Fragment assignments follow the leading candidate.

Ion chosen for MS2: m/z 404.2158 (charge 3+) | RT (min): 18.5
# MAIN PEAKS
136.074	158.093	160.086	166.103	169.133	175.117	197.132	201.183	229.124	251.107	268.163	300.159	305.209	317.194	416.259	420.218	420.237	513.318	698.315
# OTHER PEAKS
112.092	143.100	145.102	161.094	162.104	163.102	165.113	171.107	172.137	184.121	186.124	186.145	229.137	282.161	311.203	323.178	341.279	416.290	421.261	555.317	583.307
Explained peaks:
m/z 136.074: imm Y
m/z 158.093: y1-NH3
m/z 175.117: y1
m/z 268.163: int(PVA)
m/z 317.194: y3
m/z 416.259: y4
m/z 420.237: b1
m/z 513.318: y5
m/z 555.317: a2
m/z 583.307: b2
Candidate: [iTRAQ8plex]-DYDPVAAR - almost certain, 99%
Mods: an iTRAQ 8-plex tag on the N-terminus
Theoretical neutral mass: 1209.6297 Da
Precursor error: -3.4 ppm
Explained intensity: 46%
Backbone bonds with an ion: 6 of 7
Protein: End-binding protein 1 (MAPRE1, A0ABI7ZAR0)
Precursor neutral mass: 1209.626 Da
Stretches of unproven order: none

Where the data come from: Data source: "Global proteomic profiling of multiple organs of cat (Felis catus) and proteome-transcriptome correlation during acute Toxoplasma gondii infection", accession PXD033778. Taxon: Felis catus. The sample: time: 7 days post-infection. Enzymatic digestion was performed using trypsin. Instrument of acquisition: TripleTOF 5600.